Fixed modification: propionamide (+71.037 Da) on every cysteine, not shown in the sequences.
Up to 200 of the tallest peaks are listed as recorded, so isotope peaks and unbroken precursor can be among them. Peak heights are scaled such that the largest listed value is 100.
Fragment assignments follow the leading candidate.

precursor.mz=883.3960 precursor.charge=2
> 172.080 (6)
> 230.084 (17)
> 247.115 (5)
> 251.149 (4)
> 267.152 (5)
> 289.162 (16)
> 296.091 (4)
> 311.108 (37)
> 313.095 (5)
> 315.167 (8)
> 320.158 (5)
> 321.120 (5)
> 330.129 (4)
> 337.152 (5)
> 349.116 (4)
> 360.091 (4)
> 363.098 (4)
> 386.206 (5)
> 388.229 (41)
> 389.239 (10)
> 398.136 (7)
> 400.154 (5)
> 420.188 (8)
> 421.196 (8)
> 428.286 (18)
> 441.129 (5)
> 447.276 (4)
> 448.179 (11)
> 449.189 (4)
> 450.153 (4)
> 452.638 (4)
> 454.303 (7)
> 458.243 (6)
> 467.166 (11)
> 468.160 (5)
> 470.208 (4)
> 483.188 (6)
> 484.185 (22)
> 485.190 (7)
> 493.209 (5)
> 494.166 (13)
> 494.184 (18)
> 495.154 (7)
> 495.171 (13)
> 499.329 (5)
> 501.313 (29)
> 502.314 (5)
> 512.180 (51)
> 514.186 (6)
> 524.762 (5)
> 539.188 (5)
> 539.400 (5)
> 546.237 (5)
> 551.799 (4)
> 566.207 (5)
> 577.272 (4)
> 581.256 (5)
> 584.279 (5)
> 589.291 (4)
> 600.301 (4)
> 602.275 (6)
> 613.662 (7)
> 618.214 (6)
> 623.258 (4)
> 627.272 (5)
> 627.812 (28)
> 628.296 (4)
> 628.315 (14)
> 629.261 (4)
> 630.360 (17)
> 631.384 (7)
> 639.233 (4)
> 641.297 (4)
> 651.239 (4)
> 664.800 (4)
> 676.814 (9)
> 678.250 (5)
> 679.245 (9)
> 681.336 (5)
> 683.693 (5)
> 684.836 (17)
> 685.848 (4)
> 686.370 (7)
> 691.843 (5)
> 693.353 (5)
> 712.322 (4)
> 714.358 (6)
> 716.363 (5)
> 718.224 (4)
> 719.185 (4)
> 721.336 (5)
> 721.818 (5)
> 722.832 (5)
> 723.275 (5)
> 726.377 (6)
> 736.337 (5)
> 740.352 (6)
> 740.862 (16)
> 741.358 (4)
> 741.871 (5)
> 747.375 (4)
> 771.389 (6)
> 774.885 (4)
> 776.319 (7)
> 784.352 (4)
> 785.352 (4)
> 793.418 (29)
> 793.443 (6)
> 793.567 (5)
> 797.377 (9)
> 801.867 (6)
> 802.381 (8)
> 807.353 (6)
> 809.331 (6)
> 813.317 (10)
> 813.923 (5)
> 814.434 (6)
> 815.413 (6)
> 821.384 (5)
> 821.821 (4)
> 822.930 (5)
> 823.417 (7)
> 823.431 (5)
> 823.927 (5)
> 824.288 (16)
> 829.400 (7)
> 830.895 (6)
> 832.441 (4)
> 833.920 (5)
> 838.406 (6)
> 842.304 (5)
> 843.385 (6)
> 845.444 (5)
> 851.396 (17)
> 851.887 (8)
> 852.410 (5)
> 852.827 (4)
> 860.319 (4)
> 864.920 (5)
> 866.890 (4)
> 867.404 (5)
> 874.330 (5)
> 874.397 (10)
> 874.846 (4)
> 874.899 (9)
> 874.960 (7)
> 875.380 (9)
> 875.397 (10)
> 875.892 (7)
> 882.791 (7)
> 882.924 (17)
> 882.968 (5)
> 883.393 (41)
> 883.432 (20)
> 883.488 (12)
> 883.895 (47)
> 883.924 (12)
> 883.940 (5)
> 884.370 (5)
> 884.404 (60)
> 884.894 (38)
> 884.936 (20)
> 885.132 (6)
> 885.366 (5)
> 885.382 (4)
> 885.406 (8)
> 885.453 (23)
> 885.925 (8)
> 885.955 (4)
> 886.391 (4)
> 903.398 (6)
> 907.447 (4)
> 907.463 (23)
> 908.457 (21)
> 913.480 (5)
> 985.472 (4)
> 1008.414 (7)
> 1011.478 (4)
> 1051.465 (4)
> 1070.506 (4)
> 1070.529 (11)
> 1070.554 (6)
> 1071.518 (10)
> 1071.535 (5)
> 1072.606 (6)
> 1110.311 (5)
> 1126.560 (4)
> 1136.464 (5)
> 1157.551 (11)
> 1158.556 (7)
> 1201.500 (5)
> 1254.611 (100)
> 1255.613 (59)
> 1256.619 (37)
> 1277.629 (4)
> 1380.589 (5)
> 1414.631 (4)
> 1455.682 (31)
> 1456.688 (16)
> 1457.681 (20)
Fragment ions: y2 289.162, y3 388.229, y4 501.313, y5 630.360, y6 793.418, y7 907.463, y8 1070.529, y9 1157.551, y10 1254.611, y10++ 627.812, y11++ 684.836, y12 1455.682, y13++ 801.867, b2 311.108, b3 398.136, b4 512.180, b4-CH4SO 448.179, b4-H2O 494.166, b4-NH3 495.154, b6-H2O 678.250, b6-NH3 679.245, b7-NH3 842.304, a4 484.185, p-CH4SO++ 851.396, p-H2O++ 874.397, p++ 883.393, M[+15.9949]SN internal 349.116, a4 M+1 485.190, y4 M+1 502.314, y10++ M+1 628.315, p-H2O++ M+1 874.899, p-H2O++ M+2 875.397, p-H2O++ M+3 875.892, p++ M+1 883.895, y8 M+1 1071.535, y9 M+1 1158.556, y10 M+1 1255.613, y10 M+2 1256.619, y12 M+1 1456.688, y12 M+2 1457.681
Best hit: YM[+15.9949]SNPSYNYEIVNR (99%)
Modified residues: oxidation on M2
Chemical formula: C77H112N20O26S
Calculated mass: 1764.7777 Da
Intensity explained: 43%
Protein's organism: Homo sapiens
Termini: one end was not made by the enzyme
Stretches of unproven order: N13-R14

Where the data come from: The sample was taken from Homo sapiens. Recorded for this sample: material: cerebral cortex; clinical group: Alzheimer disease; extract: sarkosyl-insoluble fraction. Protein digestion was performed with trypsin. The instrument in this experiment was timsTOF Pro.